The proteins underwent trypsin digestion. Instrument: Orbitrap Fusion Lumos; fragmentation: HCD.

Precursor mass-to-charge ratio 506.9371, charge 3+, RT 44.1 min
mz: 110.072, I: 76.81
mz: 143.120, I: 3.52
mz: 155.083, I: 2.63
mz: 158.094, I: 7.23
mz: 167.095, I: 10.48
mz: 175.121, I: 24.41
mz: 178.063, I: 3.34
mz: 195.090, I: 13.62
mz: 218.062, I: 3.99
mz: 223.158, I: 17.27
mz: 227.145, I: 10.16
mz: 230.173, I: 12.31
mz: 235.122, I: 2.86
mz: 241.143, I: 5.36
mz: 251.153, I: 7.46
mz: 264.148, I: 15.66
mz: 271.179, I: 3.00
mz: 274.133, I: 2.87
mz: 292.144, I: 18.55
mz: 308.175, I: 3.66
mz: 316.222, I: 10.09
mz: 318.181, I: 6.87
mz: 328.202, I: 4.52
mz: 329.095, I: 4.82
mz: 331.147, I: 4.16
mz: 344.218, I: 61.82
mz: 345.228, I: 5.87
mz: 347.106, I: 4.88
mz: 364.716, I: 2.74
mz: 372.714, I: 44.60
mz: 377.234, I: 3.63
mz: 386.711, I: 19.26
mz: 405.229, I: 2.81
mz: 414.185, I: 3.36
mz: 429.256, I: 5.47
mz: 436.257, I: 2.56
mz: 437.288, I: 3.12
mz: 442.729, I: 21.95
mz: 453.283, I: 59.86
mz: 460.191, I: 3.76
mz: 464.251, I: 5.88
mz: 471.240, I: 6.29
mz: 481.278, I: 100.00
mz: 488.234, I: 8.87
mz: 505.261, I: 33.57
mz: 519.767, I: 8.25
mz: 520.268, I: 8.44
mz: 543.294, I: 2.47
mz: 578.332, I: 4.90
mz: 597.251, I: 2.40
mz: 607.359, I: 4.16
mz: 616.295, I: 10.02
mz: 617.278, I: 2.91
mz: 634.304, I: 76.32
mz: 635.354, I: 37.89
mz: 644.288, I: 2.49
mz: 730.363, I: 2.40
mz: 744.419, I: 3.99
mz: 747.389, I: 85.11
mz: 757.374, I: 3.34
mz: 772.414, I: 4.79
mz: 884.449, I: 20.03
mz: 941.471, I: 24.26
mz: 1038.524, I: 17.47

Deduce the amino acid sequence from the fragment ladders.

The uncharged mass of the precursor at m/z 506.9371 (3+) is 1517.789 Da.

y ladder, starting at 19.018 for water plus a proton, read from the C-terminus:
y1 175.121: +156.103 = R
y3 345.228: +170.107 = a gap that could be A + V, or G + L/I
y4 505.261: +160.033 = C(+57.02)
y5 634.304: +129.043 = E
y6 747.389: +113.085 = L/I
y7 884.449: +137.060 = H
y8 941.471: +57.022 = G
y9 1038.524: +97.053 = P
The last y ion falls 480.27 short of MH+, which corresponds to a gap that could be H + N, after taking off the terminal +229.16

b series (read from the N-terminus; start 1.007, a proton):
b1 344.218: +343.211 = N with the terminal +229.16
b2 481.278: +137.060 = H
b3 578.332: +97.054 = P
b4 635.354: +57.022 = G
b5 772.414: +137.060 = H

Result: [TMT6plex]-NHPGHLEC[Carbamidomethyl]<170.107>R, incomplete where a mass is shown. Each L may be isoleucine.

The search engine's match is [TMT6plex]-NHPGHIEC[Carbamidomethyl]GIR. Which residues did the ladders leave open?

170.107 Da is GI, whose residues add up to 170.106.
The peptide's calculated mass is 1517.772 Da.

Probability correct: 99%
Marked peaks:
imm H	110.072
int. PG	155.083
y1-17	158.094
int. GH-28	167.095
y1	175.121
int. GH	195.090
int. C[Carbamidomethyl]G	218.062
int. HI-28	223.158
whole tag	230.173
int. HP	235.122
b2(2+)	241.143
int. HI	251.153
y2-17	271.179
int. HPG	292.144
int. GHI	308.175
a1	316.222
b4(2+)	318.181
y3-17	328.202
int. EC[Carbamidomethyl]G-18	329.095
int. C[Carbamidomethyl]GI	331.147
b1	344.218
y3	345.228
int. EC[Carbamidomethyl]G	347.106
b5(2+)	386.711
int. PGHI	405.229
y7(2+)	442.729
a2	453.283
int. IEC[Carbamidomethyl]G	460.191
b2-17	464.251
y8(2+)	471.240
b2	481.278
y4-17	488.234
y4	505.261
y9(2+)	519.767
y9(2+) 13C	520.268
b3	578.332
a4	607.359
y5-17	617.278
y5	634.304
b4	635.354
y6-17	730.363
a5	744.419
y6	747.389
b5	772.414
y7	884.449
y8	941.471
y9	1038.524